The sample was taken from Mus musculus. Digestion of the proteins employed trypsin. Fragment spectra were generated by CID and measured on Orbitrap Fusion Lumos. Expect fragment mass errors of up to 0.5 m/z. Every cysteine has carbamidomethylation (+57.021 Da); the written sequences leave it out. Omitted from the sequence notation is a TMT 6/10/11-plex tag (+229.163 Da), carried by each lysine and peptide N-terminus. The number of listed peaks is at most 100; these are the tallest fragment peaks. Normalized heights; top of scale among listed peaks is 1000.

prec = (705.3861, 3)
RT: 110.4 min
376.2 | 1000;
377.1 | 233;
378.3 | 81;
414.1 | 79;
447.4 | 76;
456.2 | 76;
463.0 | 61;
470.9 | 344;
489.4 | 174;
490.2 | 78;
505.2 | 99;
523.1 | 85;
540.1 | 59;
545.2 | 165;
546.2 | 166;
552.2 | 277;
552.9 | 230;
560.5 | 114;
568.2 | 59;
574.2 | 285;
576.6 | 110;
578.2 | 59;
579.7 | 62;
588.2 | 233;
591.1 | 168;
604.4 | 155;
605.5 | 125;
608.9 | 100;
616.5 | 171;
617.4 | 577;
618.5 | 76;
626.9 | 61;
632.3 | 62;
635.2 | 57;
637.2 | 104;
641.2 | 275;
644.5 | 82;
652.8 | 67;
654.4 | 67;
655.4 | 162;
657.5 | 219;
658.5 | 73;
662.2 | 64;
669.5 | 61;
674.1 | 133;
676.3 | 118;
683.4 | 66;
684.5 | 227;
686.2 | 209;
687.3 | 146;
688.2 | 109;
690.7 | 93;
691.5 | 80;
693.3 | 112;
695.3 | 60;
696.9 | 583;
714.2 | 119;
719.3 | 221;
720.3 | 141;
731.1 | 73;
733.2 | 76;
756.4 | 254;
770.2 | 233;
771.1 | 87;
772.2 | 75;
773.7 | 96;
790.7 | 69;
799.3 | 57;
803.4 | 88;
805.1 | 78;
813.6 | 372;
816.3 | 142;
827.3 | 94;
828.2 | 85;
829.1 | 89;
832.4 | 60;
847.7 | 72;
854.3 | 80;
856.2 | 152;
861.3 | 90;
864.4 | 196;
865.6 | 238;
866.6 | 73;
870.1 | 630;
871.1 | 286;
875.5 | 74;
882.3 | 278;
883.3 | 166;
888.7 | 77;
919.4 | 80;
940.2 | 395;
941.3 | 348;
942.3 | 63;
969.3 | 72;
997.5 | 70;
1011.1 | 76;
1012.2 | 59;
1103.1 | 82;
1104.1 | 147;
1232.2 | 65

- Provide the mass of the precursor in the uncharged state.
  In daltons, 2113.136, from (m/z − 1.00728) × 3.

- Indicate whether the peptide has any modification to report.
  None.

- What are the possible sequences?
  AEGAVLGLYEYDDLK
Confidence in the match: firm

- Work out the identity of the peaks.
  376.2 y1, 489.4 y2, 604.4 y3, 719.3 y4, 882.3 y5, 588.2 y7 2+, 644.5 y8 2+, 657.5 b5, 827.3 b7, 414.1 b7 2+, 940.2 b8, 470.9 b8 2+, 552.2 b9 2+, 813.6 b13 2+, 870.1 b14 2+, 864.4 y5-H2O, 377.1 y1 isotope, 490.2 y2 isotope, 658.5 b5 isotope, 883.3 y5 isotope

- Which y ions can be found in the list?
  y1, y2, y3, y4, y5, y7 and y8.

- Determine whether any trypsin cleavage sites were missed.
  Zero.